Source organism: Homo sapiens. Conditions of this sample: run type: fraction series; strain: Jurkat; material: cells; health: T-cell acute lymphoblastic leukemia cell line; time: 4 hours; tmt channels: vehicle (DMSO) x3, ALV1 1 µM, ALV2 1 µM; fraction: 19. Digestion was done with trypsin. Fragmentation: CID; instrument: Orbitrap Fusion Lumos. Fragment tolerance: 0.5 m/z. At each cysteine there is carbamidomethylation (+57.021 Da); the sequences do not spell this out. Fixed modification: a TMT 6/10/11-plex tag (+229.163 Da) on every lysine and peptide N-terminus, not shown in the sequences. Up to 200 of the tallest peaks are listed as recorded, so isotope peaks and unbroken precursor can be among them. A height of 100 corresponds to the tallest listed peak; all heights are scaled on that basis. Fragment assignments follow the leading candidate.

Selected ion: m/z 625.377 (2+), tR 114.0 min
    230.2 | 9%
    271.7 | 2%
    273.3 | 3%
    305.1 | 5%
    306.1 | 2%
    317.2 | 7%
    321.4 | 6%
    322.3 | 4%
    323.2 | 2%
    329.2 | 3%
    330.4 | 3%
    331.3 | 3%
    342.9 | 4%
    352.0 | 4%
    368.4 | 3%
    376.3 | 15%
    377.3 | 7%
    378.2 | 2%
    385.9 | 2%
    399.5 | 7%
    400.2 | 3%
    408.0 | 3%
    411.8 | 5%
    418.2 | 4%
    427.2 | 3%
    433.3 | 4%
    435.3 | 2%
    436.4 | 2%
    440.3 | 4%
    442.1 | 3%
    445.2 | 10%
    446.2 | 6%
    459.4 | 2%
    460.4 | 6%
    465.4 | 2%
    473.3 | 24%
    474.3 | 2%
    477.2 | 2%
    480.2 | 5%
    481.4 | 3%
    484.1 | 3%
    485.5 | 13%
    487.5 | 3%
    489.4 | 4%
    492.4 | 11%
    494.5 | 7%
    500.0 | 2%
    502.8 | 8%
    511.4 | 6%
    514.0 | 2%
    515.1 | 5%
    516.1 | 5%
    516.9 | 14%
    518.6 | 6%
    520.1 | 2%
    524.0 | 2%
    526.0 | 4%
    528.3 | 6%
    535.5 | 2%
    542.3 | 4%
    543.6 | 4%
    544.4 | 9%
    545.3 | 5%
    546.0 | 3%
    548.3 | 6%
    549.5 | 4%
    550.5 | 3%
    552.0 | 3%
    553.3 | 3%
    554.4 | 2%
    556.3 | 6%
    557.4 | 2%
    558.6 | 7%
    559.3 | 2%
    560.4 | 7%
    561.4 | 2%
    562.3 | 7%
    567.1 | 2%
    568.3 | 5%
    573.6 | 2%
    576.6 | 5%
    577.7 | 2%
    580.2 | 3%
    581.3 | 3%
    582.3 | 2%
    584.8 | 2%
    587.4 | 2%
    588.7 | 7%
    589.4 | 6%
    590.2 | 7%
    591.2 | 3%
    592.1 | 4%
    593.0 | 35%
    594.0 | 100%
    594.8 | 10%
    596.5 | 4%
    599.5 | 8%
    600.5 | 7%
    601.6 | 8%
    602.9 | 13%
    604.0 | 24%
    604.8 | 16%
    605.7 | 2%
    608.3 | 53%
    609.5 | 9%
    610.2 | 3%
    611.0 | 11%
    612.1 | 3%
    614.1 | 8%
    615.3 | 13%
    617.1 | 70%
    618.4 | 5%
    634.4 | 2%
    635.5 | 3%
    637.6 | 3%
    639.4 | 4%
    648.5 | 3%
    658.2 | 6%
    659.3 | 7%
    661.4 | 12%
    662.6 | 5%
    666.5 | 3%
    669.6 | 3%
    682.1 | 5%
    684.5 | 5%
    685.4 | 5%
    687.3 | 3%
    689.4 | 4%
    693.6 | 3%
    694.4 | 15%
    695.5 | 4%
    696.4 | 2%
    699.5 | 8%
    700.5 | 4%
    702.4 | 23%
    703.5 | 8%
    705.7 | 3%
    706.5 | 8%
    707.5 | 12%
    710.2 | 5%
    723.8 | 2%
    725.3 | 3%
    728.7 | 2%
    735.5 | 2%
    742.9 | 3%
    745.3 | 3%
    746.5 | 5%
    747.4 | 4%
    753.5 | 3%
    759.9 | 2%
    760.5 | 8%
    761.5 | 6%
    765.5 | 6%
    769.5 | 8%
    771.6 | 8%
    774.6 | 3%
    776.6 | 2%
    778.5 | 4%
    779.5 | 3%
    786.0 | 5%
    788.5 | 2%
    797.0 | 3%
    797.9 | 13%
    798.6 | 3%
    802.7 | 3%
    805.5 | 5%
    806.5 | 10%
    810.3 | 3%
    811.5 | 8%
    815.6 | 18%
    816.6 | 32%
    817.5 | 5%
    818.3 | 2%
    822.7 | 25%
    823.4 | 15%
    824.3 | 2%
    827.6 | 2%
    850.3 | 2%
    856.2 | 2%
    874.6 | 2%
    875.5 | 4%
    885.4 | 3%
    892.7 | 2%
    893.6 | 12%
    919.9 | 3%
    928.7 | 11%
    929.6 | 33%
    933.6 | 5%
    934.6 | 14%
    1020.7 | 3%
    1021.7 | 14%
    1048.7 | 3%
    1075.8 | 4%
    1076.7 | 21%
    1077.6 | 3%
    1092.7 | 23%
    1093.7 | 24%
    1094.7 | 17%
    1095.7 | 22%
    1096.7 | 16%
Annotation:
- b(1), 317.2
- y(3), 435.3
- b(2), 445.2
- b(3), 544.4
- b(5), 702.4
- b(5) 13C, 703.5
- y(6), 706.5
- y(7), 805.5
- b(6), 815.6
- b(7), 928.7
- y(8), 933.6
What it could be:
1. SQVGTLLFR: 0.90
Modified residues: only the fixed ones; Molecular formula: C54[13C]4H97N14[15N]O15; Calculated monoisotopic mass: 1248.7393 Da; Source protein: M-phase inducer phosphatase 2 (CDC25B, P30305); Residues the ladder does not order: G4-T5, F8-R9